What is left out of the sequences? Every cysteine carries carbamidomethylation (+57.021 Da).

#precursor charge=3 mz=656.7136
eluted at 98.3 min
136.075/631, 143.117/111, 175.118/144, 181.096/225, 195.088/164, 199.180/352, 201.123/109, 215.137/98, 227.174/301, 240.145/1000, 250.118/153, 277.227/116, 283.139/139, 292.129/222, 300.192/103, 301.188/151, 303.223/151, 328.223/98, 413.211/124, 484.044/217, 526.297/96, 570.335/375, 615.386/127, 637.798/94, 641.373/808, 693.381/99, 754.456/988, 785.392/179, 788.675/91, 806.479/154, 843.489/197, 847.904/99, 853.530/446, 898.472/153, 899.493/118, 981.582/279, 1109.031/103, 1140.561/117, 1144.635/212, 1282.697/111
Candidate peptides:
- ILTPANTLYQVIANRPAL, 0.99
Modified residues: none; Formula: C90H150N24O25; Intensity explained: 55%; Bond coverage: 9 of 17; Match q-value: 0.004; From protein: Neuronal cell adhesion molecule (NRCAM, Q92823); Residues: 456-473; Organism: Homo sapiens; Peptide ends: one end was not made by the enzyme; Order not fixed by the main ion series: P4-L8, N14-R15, P16-L18
Labelled peaks:
mz,ion
136.075,imm Y
199.180,a2
215.137,internal LT
227.174,b2
283.139,internal PAN
292.129,internal YQ
300.192,y3
328.223,b3
570.335,y5
641.373,y6
754.456,y7
806.479,b8-18
853.530,y8
981.582,y9
1144.635,y10

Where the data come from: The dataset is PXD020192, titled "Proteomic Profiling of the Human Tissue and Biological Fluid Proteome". The sample under study is from Homo sapiens. Conditions of this sample: material: medulla oblongata; clinical group: normal. Enzyme: trypsin. The instrument was Q Exactive HF, and the fragmentation method was HCD.